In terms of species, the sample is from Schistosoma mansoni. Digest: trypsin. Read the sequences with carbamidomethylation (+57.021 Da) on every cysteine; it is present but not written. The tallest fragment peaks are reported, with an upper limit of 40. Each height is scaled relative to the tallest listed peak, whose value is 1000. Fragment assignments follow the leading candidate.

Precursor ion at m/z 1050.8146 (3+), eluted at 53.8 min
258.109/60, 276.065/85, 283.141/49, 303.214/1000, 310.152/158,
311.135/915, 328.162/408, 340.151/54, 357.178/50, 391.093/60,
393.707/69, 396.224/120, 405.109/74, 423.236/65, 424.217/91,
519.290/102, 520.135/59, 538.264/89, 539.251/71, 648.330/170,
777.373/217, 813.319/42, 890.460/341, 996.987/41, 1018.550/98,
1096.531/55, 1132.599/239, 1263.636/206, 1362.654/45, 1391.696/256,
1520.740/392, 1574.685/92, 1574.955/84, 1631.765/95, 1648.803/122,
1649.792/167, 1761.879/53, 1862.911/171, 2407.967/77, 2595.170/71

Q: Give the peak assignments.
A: y2 +KR 303.214, y4 +TD 519.290, y5 +E 648.330, y6 +E 777.373, y7 +L 890.460, y8 +K 1018.550, y9 +N 1132.599, y10 +M 1263.636, y11 +Q 1391.696, y12 +E 1520.740, y13 +Q 1648.803, y14 +L 1761.879, y21 2595.170, b3 +QAQ 328.162, y13-NH3 1631.765, b3-H2O 310.152, b3-NH3 311.135, b4-H2O 423.236, b4-NH3 424.217, b5-H2O 538.264, b5-NH3 539.251, b7-H2O 813.319, QE internal 258.109, DC internal 276.065, QID internal 357.178, DCD internal 391.093, CDE internal 405.109, DCDE internal 520.135

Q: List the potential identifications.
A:
  QAQIDCDEAQETLQEQMNKLEETDKR [secure, 99%]